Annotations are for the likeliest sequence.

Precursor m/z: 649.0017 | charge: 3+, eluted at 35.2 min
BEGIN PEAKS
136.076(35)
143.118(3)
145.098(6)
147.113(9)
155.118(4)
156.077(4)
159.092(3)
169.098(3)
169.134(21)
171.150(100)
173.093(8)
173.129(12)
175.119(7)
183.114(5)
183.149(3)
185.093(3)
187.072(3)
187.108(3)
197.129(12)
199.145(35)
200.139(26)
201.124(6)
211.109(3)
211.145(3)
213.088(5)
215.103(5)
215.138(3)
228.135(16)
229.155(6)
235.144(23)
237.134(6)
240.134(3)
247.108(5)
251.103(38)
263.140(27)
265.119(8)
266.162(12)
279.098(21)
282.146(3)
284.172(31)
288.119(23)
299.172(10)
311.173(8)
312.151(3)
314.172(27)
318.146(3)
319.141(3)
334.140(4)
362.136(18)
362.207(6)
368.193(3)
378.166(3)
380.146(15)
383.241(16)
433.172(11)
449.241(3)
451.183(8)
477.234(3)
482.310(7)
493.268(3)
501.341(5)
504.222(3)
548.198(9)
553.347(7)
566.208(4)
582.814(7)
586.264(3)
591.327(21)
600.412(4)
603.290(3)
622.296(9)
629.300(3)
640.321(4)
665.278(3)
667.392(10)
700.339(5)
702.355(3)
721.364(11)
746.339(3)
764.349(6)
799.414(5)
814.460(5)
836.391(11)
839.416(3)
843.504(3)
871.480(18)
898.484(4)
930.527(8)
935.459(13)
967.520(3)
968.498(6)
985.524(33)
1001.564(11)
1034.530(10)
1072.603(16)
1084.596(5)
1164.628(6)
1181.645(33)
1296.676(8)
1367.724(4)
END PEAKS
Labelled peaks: {"136.076": "immonium Y", "145.098": "TA-CO internal", "147.113": "y1", "169.134": "PV-CO internal", "171.150": "a2", "173.093": "TA internal", "185.093": "DP-CO internal", "187.072": "AD internal", "187.108": "VD-CO internal", "197.129": "PV internal", "199.145": "b2", "213.088": "DP internal", "215.103": "VD internal", "237.134": "VH internal", "247.108": "YT-H2O internal", "251.103": "DY-CO internal", "265.119": "YT internal", "266.162": "y2-H2O", "279.098": "DY internal", "284.172": "y2", "288.119": "TAD internal", "311.173": "PVN internal", "314.172": "b3", "319.141": "NGF internal", "362.136": "DYT-H2O internal", "368.193": "PVNG internal", "378.166": "VDY internal", "380.146": "DYT internal", "383.241": "y3", "449.241": "a4", "451.183": "DYTA internal", "477.234": "b4", "482.310": "y4", "493.268": "y9^2", "553.347": "y5", "582.814": "y11-NH3^2", "591.327": "y11^2", "640.321": "y12-NH3^2", "667.392": "y6", "746.339": "b7-H2O", "764.349": "b7", "814.460": "y7", "871.480": "y8", "968.498": "y9-NH3", "985.524": "y9", "1084.596": "y10", "1164.628": "y11-NH3", "1181.645": "y11", "1296.676": "y12"}
Top candidate: VVDYTADPVNGFNAVVHK
Posterior probability: 0.99
Mods: none
Formula: C88H133N23O27
Precursor mass error: +4.7 ppm
Explained intensity: 66%
Bond coverage: 15 of 17
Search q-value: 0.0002
Precursor neutral mass: 1943.983 Da

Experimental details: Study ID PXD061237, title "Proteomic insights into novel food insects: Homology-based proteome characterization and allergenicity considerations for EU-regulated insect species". Sample conditions: material: dried whole insect powder. Proteins were cut into peptides with trypsin. Acquisition was done on Q Exactive HF.